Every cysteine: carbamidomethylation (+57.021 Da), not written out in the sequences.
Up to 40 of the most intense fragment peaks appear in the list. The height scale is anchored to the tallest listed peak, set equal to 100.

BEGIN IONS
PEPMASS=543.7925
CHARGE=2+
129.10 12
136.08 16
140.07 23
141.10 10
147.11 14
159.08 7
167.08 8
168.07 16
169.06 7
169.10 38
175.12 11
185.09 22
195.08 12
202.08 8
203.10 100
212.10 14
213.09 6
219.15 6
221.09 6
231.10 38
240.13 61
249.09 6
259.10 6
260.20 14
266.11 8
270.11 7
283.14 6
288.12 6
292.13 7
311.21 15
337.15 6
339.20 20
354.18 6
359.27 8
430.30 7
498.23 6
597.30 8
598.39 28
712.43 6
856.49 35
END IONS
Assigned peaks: a2 (203.10) | int(PAA) (240.13) | int(PA) (169.10) | b2 (231.10) | y9 (856.49) | y6 (598.39) | int(PAAV) (339.20) | y1 (147.11) | int(NP) (212.10) | y2 (260.20) | y1-18 (129.10) | int(PA-28) (141.10) | int(SN) (202.08) | y3 (359.27) | y4 (430.30) | b3-18 (270.11) | int(NPAA) (354.18) | b3 (288.12) | b2-18 (213.09) | int(NPA) (283.14) | y7 (712.43) | int(GSN) (259.10)
Proposed sequence: TEGSNPAAVIK
Posterior probability: 0.99
Close rivals: none
Modified residues: none
Elemental formula: C46H79N13O17
Explained intensity: 70%
Bond coverage: 8 of 10
Neutral mass: 1085.570 Da

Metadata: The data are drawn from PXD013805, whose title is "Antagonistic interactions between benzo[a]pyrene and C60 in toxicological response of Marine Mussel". Species sampled: Mytilus galloprovincialis. Experimental condition: material: digestive gland. Proteolysis was carried out with trypsin. These spectra were measured on LTQ Orbitrap Velos.